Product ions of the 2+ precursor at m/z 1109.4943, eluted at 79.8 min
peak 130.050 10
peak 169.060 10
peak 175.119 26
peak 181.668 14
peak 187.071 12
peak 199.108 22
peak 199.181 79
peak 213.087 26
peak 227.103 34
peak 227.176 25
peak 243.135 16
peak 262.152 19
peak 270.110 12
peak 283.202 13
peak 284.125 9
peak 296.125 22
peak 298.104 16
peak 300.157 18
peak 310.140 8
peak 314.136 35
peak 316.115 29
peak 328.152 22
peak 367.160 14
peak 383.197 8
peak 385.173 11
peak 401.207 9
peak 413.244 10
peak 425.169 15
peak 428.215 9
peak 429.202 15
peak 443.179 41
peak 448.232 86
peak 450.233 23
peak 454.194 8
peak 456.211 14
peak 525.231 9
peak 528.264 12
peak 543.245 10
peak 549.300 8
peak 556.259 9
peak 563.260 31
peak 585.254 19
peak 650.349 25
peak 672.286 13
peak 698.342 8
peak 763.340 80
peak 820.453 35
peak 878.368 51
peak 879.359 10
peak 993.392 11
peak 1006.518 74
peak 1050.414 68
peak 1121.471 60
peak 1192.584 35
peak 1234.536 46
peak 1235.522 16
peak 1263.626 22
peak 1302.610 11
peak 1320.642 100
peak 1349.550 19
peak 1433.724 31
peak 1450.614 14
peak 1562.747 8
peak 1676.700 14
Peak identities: 448.23 is y(3), 763.34 is y(6), 199.18 is a(2), 1050.41 is y(9), 878.37 is y(7), 1234.54 is y(11), 443.18 is PETD internal, 227.10 is EP internal, 563.26 is y(4), 316.12 is EGE internal, 175.12 is y(1), 227.18 is b(2), 328.15 is PET internal, 199.11 is EP-CO internal, 262.15 is y(2), 300.16 is IEG internal, 298.10 is EGE-H2O internal, 243.14 is IE internal, 429.20 is IEGE internal, 1676.70 is y(15), 1450.61 is y(13), 187.07 is EG internal, 993.39 is y(8), 169.06 is EG-H2O internal, 413.24 is b(4), 401.21 is TDLA internal, 284.13 is GEP internal, 556.26 is PETDL internal, 310.14 is PET-H2O internal
Putative peptide: IIEGEPETDLAGDDAEDWSR
ID confidence: 0.99
PTMs: none; Monoisotopic mass: 2216.9710 Da; Error: +1.4 ppm; Share of listed intensity explained: 52%; Protein: Polyketide synthase Pks13 (pks13, I6X8D2); Observed mass: 2216.974 Da
Probable co-eluting peptide: LSPDTAAEIGAADGEAVTVSTSR (2+, m/z 1109.55): 450.23 is y(4), 549.30 is y(5), 650.35 is y(6), 820.45 is y(8), 1006.52 is y(10), 1192.58 is y(12), 1263.63 is y(13), 1320.64 is y(14), 1433.72 is y(15)

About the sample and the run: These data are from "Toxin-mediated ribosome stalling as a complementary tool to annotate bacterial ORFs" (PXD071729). Species sampled: Mycobacterium tuberculosis H37Rv. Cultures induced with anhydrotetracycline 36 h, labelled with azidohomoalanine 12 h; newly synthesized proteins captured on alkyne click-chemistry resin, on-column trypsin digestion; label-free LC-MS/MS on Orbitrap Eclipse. Protease: trypsin. Mass spectrometer: Orbitrap Eclipse.